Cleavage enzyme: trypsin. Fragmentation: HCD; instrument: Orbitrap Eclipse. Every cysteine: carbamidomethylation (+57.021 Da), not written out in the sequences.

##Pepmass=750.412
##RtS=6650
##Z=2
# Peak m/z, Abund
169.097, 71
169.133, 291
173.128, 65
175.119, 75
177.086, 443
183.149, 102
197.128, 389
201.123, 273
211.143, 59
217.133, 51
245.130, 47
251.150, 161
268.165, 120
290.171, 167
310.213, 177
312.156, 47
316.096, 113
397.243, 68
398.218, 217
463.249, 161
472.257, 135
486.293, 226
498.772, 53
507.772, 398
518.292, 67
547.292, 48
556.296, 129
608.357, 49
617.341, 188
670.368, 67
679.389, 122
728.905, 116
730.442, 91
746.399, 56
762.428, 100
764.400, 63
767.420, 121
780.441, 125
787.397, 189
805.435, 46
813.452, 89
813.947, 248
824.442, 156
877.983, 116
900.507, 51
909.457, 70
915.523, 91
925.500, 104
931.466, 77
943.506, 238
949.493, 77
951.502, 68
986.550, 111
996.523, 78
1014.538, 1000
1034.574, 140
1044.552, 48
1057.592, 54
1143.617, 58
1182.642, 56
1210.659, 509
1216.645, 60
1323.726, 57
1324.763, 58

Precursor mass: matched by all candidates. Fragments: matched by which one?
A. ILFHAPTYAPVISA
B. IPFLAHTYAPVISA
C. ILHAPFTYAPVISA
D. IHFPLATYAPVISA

Candidate D, IHFPLATYAPVISA.

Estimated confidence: near certain
Peak labels: 169.097: int. AP, 169.133: int. PV-CO, 173.128: int. IS-CO, 177.086: y2+, 183.149: int. PL-CO, 197.128: int. PV, 201.123: int. IS, 211.143: int. PL, 217.133: int. FP-CO, 245.130: int. FP, 251.150: b2+, 268.165: int. APV, 290.171: y3+, 310.213: int. PVI, 397.243: int. PVIS, 398.218: b3+, 463.249: b8-H2O++, 472.257: b8++, 486.293: y5+, 498.772: b9-H2O++, 507.772: b9++, 547.292: b10-H2O++, 556.296: b10++, 608.357: b5+, 679.389: b6+, 762.428: b7-H2O+, 780.441: b7+, 925.500: b8-H2O+, 943.506: b8+, 986.550: a9+, 996.523: b9-H2O+, 1014.538: b9+, 1210.659: b11+, 1323.726: b12+